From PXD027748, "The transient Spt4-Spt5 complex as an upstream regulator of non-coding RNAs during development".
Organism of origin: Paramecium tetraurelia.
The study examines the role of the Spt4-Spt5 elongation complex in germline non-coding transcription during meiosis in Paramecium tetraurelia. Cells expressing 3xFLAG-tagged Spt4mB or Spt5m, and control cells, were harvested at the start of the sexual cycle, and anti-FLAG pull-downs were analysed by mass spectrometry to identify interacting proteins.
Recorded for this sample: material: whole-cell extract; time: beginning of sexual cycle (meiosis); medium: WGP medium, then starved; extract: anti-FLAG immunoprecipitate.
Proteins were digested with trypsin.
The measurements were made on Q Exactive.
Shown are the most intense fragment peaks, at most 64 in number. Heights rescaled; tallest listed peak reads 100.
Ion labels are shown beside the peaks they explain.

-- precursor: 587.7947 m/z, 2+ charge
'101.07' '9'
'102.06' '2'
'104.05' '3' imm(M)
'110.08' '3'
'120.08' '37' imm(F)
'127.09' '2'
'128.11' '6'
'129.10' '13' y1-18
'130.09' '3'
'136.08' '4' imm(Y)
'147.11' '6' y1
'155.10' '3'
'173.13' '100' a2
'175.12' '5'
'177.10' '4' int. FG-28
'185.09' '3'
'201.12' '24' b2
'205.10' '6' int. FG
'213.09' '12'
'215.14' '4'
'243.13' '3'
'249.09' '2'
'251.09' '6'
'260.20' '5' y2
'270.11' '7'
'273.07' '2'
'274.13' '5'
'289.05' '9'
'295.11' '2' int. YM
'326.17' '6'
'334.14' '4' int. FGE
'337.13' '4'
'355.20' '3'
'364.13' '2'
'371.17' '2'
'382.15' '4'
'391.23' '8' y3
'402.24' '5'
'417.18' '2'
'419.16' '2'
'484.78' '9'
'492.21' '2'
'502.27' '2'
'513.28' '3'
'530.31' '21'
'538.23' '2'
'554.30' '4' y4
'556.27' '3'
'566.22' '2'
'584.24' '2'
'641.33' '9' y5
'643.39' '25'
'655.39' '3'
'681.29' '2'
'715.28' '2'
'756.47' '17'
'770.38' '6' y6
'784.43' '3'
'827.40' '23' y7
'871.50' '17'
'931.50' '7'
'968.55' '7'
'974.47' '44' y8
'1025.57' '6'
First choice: TVFGESYMLK
Probability correct: 99%
Next best: -
Modified residues: none | Formula: C54H83N11O16S | Intensity explained: 55% | Bond coverage: 8 of 9 | Neutral mass: 1173.575 Da